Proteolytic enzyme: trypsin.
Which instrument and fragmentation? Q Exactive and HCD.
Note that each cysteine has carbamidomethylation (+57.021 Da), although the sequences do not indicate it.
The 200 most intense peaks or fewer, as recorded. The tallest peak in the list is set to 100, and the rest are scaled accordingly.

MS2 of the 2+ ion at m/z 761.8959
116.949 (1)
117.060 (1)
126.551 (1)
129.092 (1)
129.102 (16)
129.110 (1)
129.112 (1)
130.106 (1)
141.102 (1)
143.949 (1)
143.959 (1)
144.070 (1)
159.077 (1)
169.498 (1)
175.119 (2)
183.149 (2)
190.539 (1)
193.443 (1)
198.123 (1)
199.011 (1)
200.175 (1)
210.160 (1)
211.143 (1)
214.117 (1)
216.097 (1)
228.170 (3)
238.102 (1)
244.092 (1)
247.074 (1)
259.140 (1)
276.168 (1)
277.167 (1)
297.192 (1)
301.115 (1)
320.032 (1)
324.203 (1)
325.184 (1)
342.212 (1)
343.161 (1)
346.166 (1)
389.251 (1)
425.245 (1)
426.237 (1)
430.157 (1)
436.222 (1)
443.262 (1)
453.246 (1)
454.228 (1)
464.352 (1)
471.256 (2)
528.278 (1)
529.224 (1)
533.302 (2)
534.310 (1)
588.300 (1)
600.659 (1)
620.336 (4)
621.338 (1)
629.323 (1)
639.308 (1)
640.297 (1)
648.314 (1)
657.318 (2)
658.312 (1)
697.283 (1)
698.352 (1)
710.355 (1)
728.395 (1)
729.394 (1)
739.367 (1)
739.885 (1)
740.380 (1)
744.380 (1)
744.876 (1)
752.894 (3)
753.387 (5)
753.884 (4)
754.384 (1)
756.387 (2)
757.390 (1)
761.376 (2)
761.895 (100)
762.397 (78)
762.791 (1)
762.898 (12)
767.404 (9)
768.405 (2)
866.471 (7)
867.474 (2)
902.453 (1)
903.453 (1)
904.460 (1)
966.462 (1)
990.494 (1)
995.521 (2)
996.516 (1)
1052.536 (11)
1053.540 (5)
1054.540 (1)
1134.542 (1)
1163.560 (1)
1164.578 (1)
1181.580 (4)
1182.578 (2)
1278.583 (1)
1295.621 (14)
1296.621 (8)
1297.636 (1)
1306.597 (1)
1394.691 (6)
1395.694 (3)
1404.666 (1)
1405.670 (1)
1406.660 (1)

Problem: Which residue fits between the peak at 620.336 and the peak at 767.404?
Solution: The gap comes to 147.068. The residue that fits is phenylalanine (F), residue mass 147.068.

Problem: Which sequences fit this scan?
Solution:
1. KVNEGEVFSGSITR (confident)

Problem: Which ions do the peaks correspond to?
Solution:
m/z 761.895: parent++
m/z 762.397: parent++ isotope
m/z 1295.621: y12+
m/z 762.898: parent++ 2nd isotope
m/z 1052.536: y10+
m/z 767.404: y7+
m/z 1296.621: y12+ isotope
m/z 866.471: y8+
m/z 1394.691: y13+
m/z 753.387: parent-NH3++
m/z 1053.540: y10+ isotope
m/z 1181.580: y11+
m/z 620.336: y6+
m/z 753.884: parent-NH3++ isotope
m/z 1395.694: y13+ isotope
m/z 752.894: parent-H2O++
m/z 228.170: b2+
m/z 768.405: y7+ isotope
m/z 471.256: b4+
m/z 995.521: y9+
m/z 175.119: y1+
m/z 756.387: b7+
m/z 867.474: y8+ isotope
m/z 533.302: y5+
m/z 657.318: b6+
m/z 1182.578: y11+ isotope
m/z 325.184: b3-NH3+
m/z 244.092: internal NE
m/z 342.212: b3+
m/z 903.453: b8+
m/z 1278.583: y12-NH3+
m/z 621.338: y6+ isotope
m/z 754.384: parent-NH3++ 2nd isotope
m/z 430.157: internal NEGE
m/z 324.203: b3-H2O+
m/z 454.228: b4-NH3+
m/z 276.168: y2+
m/z 210.160: b2-H2O+
m/z 453.246: b4-H2O+
m/z 640.297: b6-NH3+
m/z 443.262: a4+
m/z 728.395: a7+
m/z 757.390: b7+ isotope
m/z 200.175: a2+
m/z 129.112: immonium R
m/z 216.097: internal NE-CO
m/z 211.143: b2-NH3+
m/z 528.278: b5+
m/z 629.323: a6+
m/z 639.308: b6-H2O+
m/z 343.161: internal VNE
m/z 259.140: y2-NH3+
m/z 904.460: b8+ isotope
m/z 214.117: internal VN
m/z 301.115: internal NEG
m/z 990.494: b9+
m/z 739.367: b7-NH3+
m/z 648.314: y12++
m/z 534.310: y5+ isotope
m/z 729.394: a7+ isotope
m/z 389.251: y3+
m/z 1163.560: y11-H2O+
m/z 1134.542: b11+
m/z 1054.540: y10+ 2nd isotope